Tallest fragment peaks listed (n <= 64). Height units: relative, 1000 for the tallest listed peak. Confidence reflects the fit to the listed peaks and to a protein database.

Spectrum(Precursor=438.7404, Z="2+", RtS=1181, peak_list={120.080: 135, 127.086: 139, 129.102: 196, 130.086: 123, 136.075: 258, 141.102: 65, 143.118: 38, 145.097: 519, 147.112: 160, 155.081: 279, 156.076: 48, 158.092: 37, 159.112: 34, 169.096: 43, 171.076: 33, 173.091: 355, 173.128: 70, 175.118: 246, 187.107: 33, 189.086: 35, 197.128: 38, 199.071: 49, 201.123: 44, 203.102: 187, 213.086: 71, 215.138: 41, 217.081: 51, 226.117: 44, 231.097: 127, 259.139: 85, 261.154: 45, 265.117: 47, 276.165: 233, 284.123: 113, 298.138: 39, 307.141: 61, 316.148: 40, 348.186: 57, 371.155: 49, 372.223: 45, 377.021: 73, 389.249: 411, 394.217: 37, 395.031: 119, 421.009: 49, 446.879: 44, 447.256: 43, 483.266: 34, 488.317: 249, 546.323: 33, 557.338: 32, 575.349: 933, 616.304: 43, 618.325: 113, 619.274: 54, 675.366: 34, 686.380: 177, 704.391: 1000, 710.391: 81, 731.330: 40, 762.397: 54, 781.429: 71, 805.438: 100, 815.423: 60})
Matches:
* ATESVITR, 0.99
Chemical formula: C36H65N11O14 | Precursor mass error: -5.7 ppm | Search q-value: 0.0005 | Protein's organism: Mus musculus
Peak labels: {"145.097": "a2", "155.081": "b2-H2O", "158.092": "y1-NH3", "159.112": "internal SV-CO", "169.096": "internal SV-H2O", "173.091": "b2", "175.118": "y1", "187.107": "internal SV", "189.086": "internal ES-CO", "197.128": "internal IT-H2O", "199.071": "internal ES-H2O", "203.102": "internal TE-CO", "213.086": "internal TE-H2O", "215.138": "internal IT", "217.081": "internal ES", "231.097": "internal TE", "259.139": "y2-NH3", "276.165": "y2", "284.123": "b3-H2O", "298.138": "internal ESV-H2O", "316.148": "internal ESV", "371.155": "b4-H2O", "372.223": "y3-NH3", "389.249": "y3", "394.217": "y7-H2O^2+", "488.317": "y4", "557.338": "y5-H2O", "575.349": "y5", "686.380": "y6-H2O", "704.391": "y6", "805.438": "y7"}
Probably mixed in: LSEVVGSGK [z=2] - y1 147.112, b2 201.123, y4 348.186, y5 447.256, y6 546.323, y7 675.366, y8 762.397

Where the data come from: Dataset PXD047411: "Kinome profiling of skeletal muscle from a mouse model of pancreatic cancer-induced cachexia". The sample is from Mus musculus. Experimental condition: strain: C57BL/6J; material: quadriceps muscle; extract: multiplexed kinase inhibitor bead enrichment. Proteins were proteolysed with trypsin. These are HCD spectra acquired on Q Exactive HF.